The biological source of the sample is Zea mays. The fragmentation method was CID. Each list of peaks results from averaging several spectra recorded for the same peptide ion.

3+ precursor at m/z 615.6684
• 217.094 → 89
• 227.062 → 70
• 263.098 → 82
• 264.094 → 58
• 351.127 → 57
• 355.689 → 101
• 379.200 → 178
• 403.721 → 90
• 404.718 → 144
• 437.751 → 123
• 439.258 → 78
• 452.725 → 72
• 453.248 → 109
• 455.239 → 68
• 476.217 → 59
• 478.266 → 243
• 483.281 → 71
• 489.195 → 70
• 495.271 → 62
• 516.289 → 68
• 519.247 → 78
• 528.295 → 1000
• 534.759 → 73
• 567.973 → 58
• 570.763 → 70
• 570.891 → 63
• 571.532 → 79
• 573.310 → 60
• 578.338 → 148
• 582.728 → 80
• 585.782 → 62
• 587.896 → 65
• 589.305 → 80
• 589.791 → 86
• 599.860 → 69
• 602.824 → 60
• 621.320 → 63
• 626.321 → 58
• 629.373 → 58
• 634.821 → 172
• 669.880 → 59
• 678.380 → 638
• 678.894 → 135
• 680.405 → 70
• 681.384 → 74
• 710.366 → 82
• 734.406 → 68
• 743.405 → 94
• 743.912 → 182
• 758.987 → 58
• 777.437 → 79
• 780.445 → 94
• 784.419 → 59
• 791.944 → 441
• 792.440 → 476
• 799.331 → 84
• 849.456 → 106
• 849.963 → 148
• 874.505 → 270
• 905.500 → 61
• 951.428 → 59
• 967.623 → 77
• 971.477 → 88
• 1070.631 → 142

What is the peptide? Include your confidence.
FDPETGKPVPVTVVGFR (0.99)

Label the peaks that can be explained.
528.295 → y15 3+
678.380 → y6
792.440 → y15 2+ iso1
791.944 → y15 2+
874.505 → y8
478.266 → y4
379.200 → y3
634.821 → b12 2+
849.963 → y16 2+ iso1
1070.631 → y10
678.894 → y13 2+
437.751 → y8 2+
849.456 → y16 2+
743.405 → y14 2+
971.477 → b9
263.098 → b2
777.437 → y7
534.759 → b10 2+
489.195 → b4
599.860 → y11 2+
734.406 → y14-H2O 2+
669.880 → y13-H2O 2+
626.321 → b12-NH3 2+